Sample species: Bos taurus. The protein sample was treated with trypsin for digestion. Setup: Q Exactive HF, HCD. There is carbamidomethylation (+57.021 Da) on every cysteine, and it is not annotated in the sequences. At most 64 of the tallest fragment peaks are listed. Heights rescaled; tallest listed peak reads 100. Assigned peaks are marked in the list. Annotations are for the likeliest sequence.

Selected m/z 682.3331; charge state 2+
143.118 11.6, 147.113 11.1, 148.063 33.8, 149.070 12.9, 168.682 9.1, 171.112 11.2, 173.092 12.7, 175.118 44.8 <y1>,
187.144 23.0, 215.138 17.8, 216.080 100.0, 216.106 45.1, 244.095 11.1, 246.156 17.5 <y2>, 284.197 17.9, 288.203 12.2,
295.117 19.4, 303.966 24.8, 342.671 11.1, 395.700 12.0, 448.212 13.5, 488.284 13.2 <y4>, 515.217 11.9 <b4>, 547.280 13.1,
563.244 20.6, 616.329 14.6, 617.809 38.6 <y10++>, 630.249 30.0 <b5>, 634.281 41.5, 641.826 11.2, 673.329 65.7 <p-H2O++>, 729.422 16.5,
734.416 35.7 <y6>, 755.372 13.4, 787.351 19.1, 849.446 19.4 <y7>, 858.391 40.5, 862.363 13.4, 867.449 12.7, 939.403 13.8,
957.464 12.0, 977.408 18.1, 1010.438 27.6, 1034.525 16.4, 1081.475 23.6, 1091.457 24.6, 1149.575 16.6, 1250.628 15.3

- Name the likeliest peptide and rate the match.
  ERNDDFVEIAR, firm, 99%
Further peaks fit a co-eluting peptide: GDRSEELAVNDDLADSDAR [z=3] - 448.212 is y4, 563.244 is y5, 634.281 is y6, 858.391 is b8, 957.464 is b9, 1091.457 is y10